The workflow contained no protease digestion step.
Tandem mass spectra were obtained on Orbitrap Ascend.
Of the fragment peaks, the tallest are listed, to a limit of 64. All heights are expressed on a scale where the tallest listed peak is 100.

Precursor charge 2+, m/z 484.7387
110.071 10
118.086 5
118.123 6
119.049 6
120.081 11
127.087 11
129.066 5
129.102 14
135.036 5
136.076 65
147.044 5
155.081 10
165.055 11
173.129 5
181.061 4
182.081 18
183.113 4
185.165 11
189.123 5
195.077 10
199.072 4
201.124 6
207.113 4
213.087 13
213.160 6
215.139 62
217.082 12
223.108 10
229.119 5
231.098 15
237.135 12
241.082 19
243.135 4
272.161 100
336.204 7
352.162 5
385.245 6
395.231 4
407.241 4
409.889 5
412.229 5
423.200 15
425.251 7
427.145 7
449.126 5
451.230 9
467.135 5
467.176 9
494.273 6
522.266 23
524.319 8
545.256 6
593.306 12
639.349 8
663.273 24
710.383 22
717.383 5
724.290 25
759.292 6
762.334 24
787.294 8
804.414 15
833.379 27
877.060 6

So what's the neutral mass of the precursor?
967.463 Da. Working: subtract the proton mass 1.00728 from the m/z, then multiply by 2.

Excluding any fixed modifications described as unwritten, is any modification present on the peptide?
No, there is none to report.

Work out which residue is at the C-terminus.
The residue is valine (V).

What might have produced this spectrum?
{"EEADVHVAV": "99%"}

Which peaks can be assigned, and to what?
- immonium H, 110.071
- y1, 118.086
- y2, 189.123
- a2, 231.098
- b2-H2O, 241.082
- internal VHV, 336.204
- internal DVH, 352.162
- y4-H2O, 407.241
- internal ADVH, 423.200
- y4, 425.251
- b4-H2O, 427.145
- internal DVHV, 451.230
- y5, 524.319
- y6, 639.349
- b6-H2O, 663.273
- y7, 710.383
- b8-H2O, 833.379

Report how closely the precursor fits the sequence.
+1.8 ppm, based on a calculated m/z of 484.7378.

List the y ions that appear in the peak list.
y1, y2, y4, y5, y6 and y7.